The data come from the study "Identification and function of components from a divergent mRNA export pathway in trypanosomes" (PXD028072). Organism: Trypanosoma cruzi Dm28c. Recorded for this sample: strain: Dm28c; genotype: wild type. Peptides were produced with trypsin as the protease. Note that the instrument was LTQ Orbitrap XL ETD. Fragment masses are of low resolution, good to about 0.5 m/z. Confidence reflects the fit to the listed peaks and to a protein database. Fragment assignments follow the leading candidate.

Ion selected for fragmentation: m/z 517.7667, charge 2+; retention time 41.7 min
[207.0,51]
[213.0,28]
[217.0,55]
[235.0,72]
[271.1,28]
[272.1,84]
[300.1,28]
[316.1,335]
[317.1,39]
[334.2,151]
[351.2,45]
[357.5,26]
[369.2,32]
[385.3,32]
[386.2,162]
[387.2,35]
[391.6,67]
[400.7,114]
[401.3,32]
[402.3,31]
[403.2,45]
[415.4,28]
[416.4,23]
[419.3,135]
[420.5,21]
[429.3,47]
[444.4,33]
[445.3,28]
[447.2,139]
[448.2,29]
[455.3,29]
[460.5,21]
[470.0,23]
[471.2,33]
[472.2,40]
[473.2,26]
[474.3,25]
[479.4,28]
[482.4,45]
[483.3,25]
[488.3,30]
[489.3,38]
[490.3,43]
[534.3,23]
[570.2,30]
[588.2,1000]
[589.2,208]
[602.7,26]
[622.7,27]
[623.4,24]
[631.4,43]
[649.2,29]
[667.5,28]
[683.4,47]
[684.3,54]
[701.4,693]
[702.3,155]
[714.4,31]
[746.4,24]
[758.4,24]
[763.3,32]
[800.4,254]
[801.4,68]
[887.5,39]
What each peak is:
y2 +PR: 272.1
y3 +N: 386.2
y5 +SD: 588.2
y6 +L: 701.4
y7 +V: 800.4
y7++: 400.7
y8 +S: 887.5
b2 +FS: 235.0
b3 +V: 334.2
b4 +L: 447.2
b5 +S: 534.3
b6 +D: 649.2
b7 +N: 763.3
y5-H2O: 570.2
y6-H2O: 683.4
b2-H2O: 217.0
b3-H2O: 316.1
b4-H2O: 429.3
b7-NH3: 746.4
a2: 207.0
a4: 419.3
y3 iso1: 387.2
b4 iso1: 448.2
y5 iso1: 589.2
y6 iso1: 702.3
y7 iso1: 801.4
Peptide call: FSVLSDNPR
Probability correct: 0.99
Also possible: none
Calculated mass: 1033.5193 Da | Mass error: -0.4 ppm | Matched intensity: 77% | Protein match: Retrotransposon hot spot (RHS) protein (TCDM_13464, V5A2T1) | Taxon: Trypanosoma cruzi | Neutral mass: 1033.519 Da | Stretches of unproven order: P8-R9